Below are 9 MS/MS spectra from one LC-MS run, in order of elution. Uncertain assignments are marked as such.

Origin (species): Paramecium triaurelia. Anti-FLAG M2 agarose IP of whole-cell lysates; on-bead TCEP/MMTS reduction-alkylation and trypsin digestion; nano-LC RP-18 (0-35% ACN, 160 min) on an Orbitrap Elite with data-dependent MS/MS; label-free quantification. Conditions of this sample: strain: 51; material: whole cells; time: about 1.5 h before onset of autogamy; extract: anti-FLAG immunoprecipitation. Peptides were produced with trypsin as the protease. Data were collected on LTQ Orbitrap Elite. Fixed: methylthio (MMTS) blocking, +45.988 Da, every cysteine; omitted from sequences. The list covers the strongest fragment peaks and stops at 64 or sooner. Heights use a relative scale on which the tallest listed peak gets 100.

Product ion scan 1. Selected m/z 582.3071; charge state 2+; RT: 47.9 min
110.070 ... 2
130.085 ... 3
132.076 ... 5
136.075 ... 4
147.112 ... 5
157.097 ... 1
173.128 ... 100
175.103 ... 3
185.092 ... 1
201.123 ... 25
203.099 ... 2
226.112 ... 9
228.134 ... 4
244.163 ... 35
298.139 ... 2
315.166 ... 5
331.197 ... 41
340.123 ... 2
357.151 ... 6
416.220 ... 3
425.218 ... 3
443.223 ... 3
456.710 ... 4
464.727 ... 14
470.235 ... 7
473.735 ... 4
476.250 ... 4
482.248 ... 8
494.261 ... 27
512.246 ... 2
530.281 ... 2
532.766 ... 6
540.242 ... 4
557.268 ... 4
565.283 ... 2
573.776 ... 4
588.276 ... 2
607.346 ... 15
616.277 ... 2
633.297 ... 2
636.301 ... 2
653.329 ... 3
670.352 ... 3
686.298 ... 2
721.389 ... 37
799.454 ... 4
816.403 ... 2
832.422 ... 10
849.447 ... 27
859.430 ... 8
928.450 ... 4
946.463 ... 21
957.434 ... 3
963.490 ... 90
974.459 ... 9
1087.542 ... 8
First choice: SLNQNIYSPK
Probability: 99%
Formula: C51H82N14O17
Calculated monoisotopic mass: 1162.5982 Da
Neutral mass: 1162.600 Da
Cleavage: one end was not made by the enzyme
Peak labels: y1-NH3 = 130.085; Y immonium = 136.075; y1 = 147.112; SP-CO internal = 157.097; a2 = 173.128; SP internal = 185.092; b2 = 201.123; LN internal = 228.134; y2 = 244.163; b3-NH3 = 298.139; b3 = 315.166; y3 = 331.197; NQN internal = 357.151; y7-H2O 2+ = 416.220; b4-H2O = 425.218; b4 = 443.223; LNQN internal = 470.235; y8-NH3 2+ = 473.735; y4-H2O = 476.250; y8 2+ = 482.248; y4 = 494.261; y9-NH3 2+ = 530.281; b5-NH3 = 540.242; b5 = 557.268; y5 = 607.346; b6-NH3 = 653.329; b6 = 670.352; y6 = 721.389; y7-NH3 = 832.422; y7 = 849.447; y8-NH3 = 946.463; y8 = 963.490

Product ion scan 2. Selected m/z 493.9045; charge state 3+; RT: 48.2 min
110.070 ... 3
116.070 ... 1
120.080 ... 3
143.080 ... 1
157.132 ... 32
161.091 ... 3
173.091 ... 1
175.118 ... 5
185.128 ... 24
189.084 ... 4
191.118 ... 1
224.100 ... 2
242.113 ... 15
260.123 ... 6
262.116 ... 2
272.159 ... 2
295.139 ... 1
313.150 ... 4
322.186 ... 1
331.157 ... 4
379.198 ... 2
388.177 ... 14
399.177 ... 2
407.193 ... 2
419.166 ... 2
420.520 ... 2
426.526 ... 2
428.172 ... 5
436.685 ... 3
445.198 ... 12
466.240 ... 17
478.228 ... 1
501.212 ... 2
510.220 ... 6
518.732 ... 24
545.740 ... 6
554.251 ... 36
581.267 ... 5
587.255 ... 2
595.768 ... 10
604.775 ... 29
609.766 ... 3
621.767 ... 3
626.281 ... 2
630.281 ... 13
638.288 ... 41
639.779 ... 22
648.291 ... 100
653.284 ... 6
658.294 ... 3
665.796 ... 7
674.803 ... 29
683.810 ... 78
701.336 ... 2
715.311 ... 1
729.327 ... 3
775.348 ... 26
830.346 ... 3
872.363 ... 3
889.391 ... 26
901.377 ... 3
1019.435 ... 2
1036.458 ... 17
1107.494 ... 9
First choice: IASTAFNHGDGSFR
Probability: 75%
Neutral mass: 1478.692 Da
Peak labels: H immonium = 110.070; F immonium = 120.080; a2 = 157.132; TA internal = 173.091; y1 = 175.118; b2 = 185.128; AST-H2O internal = 242.113; AST internal = 260.123; FN internal = 262.116; b3 = 272.159; y2 = 322.186; y7 2+ = 388.177; FNH internal = 399.177; STAF internal = 407.193; y8-NH3 2+ = 436.685; y8 2+ = 445.198; y4 = 466.240; y9-NH3 2+ = 510.220; y9 2+ = 518.732; y10-NH3 2+ = 545.740; y10 2+ = 554.251; y5 = 581.267; y11-H2O 2+ = 595.768; y11 2+ = 604.775; y6 = 638.288; y12-NH3 2+ = 639.779; y12 2+ = 648.291; y13-H2O 2+ = 674.803; y13 2+ = 683.810; y7 = 775.348; y8-NH3 = 872.363; y8 = 889.391; y9-NH3 = 1019.435; y9 = 1036.458; y10 = 1107.494

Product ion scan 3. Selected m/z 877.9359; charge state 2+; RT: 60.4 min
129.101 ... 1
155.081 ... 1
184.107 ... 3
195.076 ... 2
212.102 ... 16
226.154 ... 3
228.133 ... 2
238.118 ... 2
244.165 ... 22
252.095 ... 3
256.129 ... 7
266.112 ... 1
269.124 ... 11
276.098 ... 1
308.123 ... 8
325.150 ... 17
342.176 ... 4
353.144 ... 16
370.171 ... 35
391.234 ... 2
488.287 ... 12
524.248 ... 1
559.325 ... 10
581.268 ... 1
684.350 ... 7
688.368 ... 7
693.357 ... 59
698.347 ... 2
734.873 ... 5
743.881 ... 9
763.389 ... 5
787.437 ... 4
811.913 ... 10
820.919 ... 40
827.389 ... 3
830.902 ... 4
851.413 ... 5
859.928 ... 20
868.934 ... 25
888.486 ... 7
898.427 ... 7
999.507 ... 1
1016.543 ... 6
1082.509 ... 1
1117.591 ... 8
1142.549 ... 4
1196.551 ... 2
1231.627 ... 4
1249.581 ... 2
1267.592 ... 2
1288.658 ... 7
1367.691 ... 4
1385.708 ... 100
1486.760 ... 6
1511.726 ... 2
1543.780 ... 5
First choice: no confident match
Neutral mass: 1753.857 Da

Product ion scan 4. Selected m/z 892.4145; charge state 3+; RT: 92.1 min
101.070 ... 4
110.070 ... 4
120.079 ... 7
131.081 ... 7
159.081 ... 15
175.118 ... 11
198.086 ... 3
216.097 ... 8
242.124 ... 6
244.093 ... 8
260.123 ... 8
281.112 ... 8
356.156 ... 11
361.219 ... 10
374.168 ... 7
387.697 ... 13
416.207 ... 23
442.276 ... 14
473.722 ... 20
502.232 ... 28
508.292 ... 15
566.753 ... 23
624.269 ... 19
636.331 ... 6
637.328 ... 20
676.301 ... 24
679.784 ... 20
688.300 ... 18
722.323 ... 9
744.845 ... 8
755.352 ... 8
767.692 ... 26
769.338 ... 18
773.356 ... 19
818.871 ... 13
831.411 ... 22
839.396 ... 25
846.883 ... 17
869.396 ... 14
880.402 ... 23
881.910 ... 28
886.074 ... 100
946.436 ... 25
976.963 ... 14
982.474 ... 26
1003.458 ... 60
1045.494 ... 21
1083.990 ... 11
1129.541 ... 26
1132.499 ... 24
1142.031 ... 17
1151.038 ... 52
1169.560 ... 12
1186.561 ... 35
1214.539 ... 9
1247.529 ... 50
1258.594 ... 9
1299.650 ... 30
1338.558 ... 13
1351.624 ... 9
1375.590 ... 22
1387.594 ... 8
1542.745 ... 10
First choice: SATNPNHFLFGLQDEGN[Deamidated]GHEFSVR as its M+1 isotope
Probability: 90%
Formula: C117H168N34O39
Calculated monoisotopic mass: 2673.2208 Da
Neutral mass: 2674.222 Da (M+1 peak)
Peak labels: Q immonium = 101.070; H immonium = 110.070; F immonium = 120.079; a2 = 131.081; y1 = 175.118; TN-H2O internal = 198.086; TN internal = 216.097; QD internal = 244.093; b3 = 260.123; b4-H2O = 356.156; y3 = 361.219; b4 = 374.168; y6 2+ = 387.697; y7 2+ = 416.207; y8 2+ = 473.722; y9 2+ = 502.232; y4 = 508.292; y10 2+ = 566.753; y11 2+ = 624.269; y5 = 637.328; y12-NH3 2+ = 679.784; y12 2+ = 688.300; b7 = 722.323; y13 2+ = 744.845; y14 2+ = 773.356; y7 = 831.411; y22 3+ = 839.396; y15 2+ = 846.883; b8 = 869.396; precursor-H2O 3+ = 886.074; y8 = 946.436; y17 2+ = 976.963; b9 = 982.474; y9 = 1003.458; y18 2+ = 1045.494; b20 2+ = 1083.990; b10 = 1129.541; y10 = 1132.499; y20-H2O 2+ = 1142.031; y20 2+ = 1151.038; b11 = 1186.561; y11 = 1247.529; y22 2+ = 1258.594; b12 = 1299.650; y12 = 1375.590; b14 = 1542.745

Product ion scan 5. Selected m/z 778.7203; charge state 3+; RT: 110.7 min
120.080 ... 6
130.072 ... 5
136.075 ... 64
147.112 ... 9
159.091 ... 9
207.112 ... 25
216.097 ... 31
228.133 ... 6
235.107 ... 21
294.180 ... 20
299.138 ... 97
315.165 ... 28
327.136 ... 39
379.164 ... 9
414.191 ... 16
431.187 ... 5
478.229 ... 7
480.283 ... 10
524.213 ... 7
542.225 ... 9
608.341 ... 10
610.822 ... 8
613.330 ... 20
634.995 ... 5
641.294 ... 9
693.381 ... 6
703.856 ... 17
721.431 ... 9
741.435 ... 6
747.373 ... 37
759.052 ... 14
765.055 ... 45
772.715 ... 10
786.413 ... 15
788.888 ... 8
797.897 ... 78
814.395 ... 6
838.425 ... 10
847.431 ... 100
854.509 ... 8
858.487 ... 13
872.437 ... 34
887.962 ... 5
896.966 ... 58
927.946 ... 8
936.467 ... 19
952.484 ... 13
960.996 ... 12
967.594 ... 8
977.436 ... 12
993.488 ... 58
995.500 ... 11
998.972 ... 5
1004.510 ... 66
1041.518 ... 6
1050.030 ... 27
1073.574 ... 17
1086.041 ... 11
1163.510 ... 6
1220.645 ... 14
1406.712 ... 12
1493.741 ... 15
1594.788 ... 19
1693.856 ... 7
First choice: SFINQGDWGNREDLINDLVK as its M+1 isotope
Probability: 90%
Formula: C102H157N29O34
Calculated monoisotopic mass: 2332.1448 Da
Neutral mass: 2333.139 Da (M+1 peak)
Peak labels: F immonium = 120.080; y1 = 147.112; W immonium = 159.091; a2 = 207.112; b2 = 235.107; precursor-NH3 3+ = 772.715; y13 2+ = 786.413; y15 2+ = 872.437; y16-NH3 2+ = 927.946; y16 2+ = 936.467; y17 2+ = 993.488; y18-NH3 2+ = 1041.518; y18 2+ = 1050.030

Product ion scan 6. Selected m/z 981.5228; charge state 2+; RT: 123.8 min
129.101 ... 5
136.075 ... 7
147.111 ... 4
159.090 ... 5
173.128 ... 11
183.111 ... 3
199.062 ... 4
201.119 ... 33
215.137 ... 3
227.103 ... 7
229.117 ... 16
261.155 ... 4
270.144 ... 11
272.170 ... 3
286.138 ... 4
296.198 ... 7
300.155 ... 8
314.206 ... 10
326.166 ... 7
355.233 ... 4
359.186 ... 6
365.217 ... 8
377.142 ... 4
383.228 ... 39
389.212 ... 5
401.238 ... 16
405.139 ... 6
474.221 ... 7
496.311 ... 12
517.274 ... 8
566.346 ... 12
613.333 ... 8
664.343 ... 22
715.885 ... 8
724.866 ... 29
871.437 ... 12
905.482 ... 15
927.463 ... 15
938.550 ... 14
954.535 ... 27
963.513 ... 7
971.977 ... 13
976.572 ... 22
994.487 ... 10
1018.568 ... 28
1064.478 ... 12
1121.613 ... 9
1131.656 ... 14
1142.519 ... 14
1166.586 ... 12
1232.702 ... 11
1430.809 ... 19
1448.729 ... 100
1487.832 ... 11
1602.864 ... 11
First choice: LSSADSPATILQIFQQNK as its M+1 isotope
Probability: 99%
Formula: C86H141N23O29
Calculated monoisotopic mass: 1960.0266 Da
Neutral mass: 1961.031 Da (M+1 peak)
Peak labels: y1 = 147.111; a2 = 173.128; b2-H2O = 183.111; y2 = 261.155; b3-H2O = 270.144; ILQ internal = 355.233; b4 = 359.186; PATI internal = 383.228; y3 = 389.212; b5 = 474.221; PATIL internal = 496.311; y4 = 517.274; y5 = 664.343; y7 = 905.482; y8 = 1018.568; y9 = 1131.656; b12-H2O = 1166.586; y10 = 1232.702; y13 = 1487.832; y14 = 1602.864

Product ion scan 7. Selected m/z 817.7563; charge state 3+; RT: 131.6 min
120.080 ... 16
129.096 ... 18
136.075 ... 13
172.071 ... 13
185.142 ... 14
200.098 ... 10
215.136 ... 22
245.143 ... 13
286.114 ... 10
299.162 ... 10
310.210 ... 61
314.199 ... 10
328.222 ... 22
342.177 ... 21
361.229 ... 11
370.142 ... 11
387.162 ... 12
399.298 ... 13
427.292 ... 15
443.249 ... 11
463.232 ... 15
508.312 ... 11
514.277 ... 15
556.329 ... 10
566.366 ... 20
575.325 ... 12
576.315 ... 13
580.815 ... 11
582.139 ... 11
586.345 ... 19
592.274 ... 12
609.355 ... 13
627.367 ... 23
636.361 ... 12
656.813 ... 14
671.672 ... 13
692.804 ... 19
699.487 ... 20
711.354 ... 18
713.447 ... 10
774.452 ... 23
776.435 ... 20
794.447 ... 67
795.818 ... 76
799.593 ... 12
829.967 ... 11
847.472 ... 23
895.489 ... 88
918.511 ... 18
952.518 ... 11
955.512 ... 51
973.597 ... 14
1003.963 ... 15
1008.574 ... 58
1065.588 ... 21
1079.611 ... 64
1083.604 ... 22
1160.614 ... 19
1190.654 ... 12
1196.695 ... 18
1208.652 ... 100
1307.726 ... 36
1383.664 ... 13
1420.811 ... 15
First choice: LANIDYHEINEAFAATVLANMK as its M+3 isotope
Probability: 85%
Formula: C109H170N28O34S
Calculated monoisotopic mass: 2447.2155 Da
Neutral mass: 2450.247 Da (M+3 peak)
Peak labels: F immonium = 120.080; Y immonium = 136.075; y4 = 463.232; y5 = 576.315; b11 2+ = 656.813; y7 = 776.435; y8 = 847.472; y9 = 918.511; y10 = 1065.588; b12 = 1383.664

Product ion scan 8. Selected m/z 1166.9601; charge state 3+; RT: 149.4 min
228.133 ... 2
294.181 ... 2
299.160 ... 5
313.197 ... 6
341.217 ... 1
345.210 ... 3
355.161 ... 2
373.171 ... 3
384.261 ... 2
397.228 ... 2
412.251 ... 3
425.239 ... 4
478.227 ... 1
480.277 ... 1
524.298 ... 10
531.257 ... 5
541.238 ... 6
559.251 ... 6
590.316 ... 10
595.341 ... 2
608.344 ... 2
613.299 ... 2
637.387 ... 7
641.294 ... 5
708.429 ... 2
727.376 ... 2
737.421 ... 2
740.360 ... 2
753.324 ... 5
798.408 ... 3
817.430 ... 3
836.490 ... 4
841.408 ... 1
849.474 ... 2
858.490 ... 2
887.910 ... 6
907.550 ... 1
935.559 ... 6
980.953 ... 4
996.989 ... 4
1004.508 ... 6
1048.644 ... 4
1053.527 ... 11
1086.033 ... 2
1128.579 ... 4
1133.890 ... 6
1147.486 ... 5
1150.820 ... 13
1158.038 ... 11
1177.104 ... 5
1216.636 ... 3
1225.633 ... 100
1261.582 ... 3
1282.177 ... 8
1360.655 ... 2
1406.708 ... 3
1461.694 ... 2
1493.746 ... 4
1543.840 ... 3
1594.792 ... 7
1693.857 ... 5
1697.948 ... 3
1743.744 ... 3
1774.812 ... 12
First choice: VGAIAPIDVVIPPGPTGMDPASIQFFHALQIPTK as its M+1 isotope
Probability: 90%
Formula: C163H257N39O44S
Calculated monoisotopic mass: 3496.8792 Da
Neutral mass: 3497.858 Da (M+1 peak)
Peak labels: b3 = 228.133; b4 = 341.217; y3 = 345.210; a5 = 384.261; b5 = 412.251; PIDV internal = 425.239; b8 = 737.421; b9 = 836.490; y15 2+ = 849.474; b10 = 935.559; b11 = 1048.644; y21 2+ = 1128.579; y22 2+ = 1177.104; y23-H2O 2+ = 1216.636; y23 2+ = 1225.633; y24 2+ = 1282.177; y29 2+ = 1543.840; y15 = 1697.948

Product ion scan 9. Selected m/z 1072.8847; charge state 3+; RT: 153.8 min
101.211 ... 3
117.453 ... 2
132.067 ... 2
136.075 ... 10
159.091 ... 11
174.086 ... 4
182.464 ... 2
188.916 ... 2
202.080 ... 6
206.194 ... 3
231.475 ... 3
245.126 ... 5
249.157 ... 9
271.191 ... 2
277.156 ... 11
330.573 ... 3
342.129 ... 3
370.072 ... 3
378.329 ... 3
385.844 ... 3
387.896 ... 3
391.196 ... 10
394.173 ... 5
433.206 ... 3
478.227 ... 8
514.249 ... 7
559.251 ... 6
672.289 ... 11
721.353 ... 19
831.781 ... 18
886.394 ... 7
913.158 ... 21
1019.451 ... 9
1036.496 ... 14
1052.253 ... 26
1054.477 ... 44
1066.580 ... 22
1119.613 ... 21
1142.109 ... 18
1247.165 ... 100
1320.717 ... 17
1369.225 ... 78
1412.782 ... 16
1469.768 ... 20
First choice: YLNSPFPIESSLLQGISDHINAEISSGVVK as its M+2 isotope
Probability: 60%
Neutral mass: 3215.632 Da (M+2 peak)
Peak labels: Y immonium = 136.075; a2 = 249.157; b2 = 277.156; b3 = 391.196; b4 = 478.227; PIESS internal = 514.249; y22 2+ = 1142.109; y24 2+ = 1247.165; y25 2+ = 1320.717; y26 2+ = 1369.225; y28 2+ = 1469.768